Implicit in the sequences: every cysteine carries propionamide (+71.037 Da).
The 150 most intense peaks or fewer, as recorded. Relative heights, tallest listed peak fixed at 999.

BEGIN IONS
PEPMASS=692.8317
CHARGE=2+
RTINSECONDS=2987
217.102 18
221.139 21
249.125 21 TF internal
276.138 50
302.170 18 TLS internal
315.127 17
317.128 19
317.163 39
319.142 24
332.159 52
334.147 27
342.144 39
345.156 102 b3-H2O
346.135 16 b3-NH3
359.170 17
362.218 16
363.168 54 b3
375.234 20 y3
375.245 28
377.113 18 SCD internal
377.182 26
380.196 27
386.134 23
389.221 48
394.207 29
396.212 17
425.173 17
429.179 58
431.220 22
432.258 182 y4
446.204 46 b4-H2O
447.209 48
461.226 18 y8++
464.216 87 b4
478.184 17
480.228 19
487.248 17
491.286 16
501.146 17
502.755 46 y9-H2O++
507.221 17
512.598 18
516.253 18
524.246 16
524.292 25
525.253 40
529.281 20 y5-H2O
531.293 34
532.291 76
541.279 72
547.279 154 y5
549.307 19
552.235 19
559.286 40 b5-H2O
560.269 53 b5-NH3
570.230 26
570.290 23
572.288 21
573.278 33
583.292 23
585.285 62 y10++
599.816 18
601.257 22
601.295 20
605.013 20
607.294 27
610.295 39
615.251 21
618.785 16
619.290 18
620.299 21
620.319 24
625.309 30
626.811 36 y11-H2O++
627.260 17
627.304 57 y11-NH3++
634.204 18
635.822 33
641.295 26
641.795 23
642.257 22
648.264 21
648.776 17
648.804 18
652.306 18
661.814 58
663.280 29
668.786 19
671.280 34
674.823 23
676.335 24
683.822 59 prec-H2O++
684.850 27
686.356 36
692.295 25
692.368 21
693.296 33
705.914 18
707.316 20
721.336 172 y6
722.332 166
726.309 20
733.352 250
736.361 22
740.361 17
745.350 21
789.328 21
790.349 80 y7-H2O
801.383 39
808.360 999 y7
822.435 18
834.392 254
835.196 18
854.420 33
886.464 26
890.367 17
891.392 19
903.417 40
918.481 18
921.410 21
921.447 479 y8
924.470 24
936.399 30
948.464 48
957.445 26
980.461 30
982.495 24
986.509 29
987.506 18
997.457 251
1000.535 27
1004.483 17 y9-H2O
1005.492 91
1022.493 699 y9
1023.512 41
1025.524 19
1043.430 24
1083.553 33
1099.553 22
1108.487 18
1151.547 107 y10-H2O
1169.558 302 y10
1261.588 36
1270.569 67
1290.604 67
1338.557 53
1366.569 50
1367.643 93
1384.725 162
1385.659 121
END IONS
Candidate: NTFTLSCDGSLR (confidence 99%)
Calculated monoisotopic mass: 1383.6453 Da | Explained intensity: 47% | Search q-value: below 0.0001 | From protein: Apolipoprotein B-100 (APOB, P04114) | Organism: Homo sapiens | Precursor neutral mass: 1383.649 Da | Stretches of unproven order: N1-T2, S10-R12

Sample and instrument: The sample was sourced from Homo sapiens. Proteins were digested with trypsin. Source instrument: timsTOF Pro.